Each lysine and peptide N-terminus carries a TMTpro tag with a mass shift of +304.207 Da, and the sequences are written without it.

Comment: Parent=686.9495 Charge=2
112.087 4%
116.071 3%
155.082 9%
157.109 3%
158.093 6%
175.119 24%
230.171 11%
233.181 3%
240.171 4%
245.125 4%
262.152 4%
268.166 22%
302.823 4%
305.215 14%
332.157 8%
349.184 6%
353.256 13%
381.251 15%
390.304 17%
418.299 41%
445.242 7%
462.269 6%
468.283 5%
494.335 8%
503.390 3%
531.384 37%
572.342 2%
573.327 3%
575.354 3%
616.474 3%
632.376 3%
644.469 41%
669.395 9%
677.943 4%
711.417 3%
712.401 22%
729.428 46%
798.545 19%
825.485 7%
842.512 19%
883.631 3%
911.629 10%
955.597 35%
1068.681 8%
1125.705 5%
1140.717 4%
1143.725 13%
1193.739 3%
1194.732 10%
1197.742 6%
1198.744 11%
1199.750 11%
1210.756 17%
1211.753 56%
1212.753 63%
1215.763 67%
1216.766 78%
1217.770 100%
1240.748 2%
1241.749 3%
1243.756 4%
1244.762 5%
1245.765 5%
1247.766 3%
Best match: LILPGLISSR
Confidence: 0.99
Other possibilities: none
Chemical formula: C57[13C]7H114N14[15N]2O16
Precursor error: +5.1 ppm
Share of listed intensity explained: 45%
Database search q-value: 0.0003
Neutral mass: 1371.884 Da
Stretches of unproven order: none
Explained peaks:
  112.09 immonium R-NH3
  157.11 y1-H2O+
  158.09 y1-NH3+
  175.12 y1+
  245.13 y2-NH3+
  262.15 y2+
  268.17 int(LPG)
  305.22 tag ion
  332.16 y3-NH3+
  349.18 y3+
  381.25 int(ILPG)
  390.30 a1+
  418.30 b1+
  445.24 y4-NH3+
  462.27 y4+
  468.28 int(PGLIS)
  503.39 a2+
  531.38 b2+
  575.35 y5+
  616.47 a3+
  632.38 y6+
  644.47 b3+
  677.94 precursor-H2O++
  711.42 y7-H2O+
  712.40 y7-NH3+
  729.43 y7+
  798.55 b5+
  825.49 y8-NH3+
  842.51 y8+
  883.63 a6+
  911.63 b6+
  955.60 y9+

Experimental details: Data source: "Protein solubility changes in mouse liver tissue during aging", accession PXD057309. This one is from Mus musculus. Experimental condition: run type: fraction series; material: liver; fraction: 22. The digest was prepared with trypsin. Fragmentation was carried out by HCD, with Orbitrap Exploris 480 as the instrument.